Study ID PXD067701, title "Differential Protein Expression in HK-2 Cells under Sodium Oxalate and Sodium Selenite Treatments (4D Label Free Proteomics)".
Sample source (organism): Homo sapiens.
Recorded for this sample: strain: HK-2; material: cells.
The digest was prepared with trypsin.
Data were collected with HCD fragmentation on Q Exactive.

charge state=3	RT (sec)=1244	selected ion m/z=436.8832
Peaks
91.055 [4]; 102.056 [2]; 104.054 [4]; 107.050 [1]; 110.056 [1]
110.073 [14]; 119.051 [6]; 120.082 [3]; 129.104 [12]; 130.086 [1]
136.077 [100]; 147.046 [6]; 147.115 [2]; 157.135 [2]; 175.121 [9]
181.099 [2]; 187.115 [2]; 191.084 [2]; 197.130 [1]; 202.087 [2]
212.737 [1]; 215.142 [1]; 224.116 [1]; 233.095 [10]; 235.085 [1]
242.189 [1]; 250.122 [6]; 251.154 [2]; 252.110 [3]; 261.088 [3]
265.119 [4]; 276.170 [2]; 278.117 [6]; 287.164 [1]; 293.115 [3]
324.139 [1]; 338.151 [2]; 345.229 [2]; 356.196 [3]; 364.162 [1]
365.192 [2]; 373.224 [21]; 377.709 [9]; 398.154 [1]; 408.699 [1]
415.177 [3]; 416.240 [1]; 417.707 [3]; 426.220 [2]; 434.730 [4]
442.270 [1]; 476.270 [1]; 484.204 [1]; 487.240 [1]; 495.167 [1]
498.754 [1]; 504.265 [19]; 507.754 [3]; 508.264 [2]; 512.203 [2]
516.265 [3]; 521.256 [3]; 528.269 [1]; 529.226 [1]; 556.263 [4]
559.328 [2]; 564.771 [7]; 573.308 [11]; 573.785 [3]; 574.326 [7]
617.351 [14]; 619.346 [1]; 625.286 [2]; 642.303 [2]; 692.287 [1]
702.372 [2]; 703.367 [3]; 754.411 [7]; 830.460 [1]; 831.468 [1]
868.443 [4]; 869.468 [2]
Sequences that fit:
1) YNYNHLMPTR	near certain
Modifications: none
Chemical formula: C58H85N17O16S
Error: +15.0 ppm
Bonds covered: 8 of 9
Termini: one end was not made by the enzyme
Residues whose order the peaks leave open: Y1-N2
Peak labels:
m/z 136.077: Imm-Y
m/z 373.224: y3
m/z 504.265: y4
m/z 110.073: Imm-H
m/z 617.351: y5
m/z 377.709: y6(2+)
m/z 175.121: y1
m/z 564.771: y9-NH3(2+)
m/z 754.411: y6
m/z 278.117: b2
m/z 250.122: a2
m/z 434.730: y7(2+)
m/z 104.054: Imm-M
m/z 261.088: b2-NH3
m/z 516.265: y8(2+)
m/z 415.177: internal-YNH
m/z 356.196: y3-NH3
m/z 252.110: internal-NH
m/z 507.754: y8-NH3(2+)
m/z 426.220: y7-NH3(2+)
m/z 187.115: y3(2+)
m/z 276.170: y2
m/z 251.154: internal-HL
m/z 487.240: y4-NH3
m/z 224.116: internal-NH-CO
m/z 692.287: b5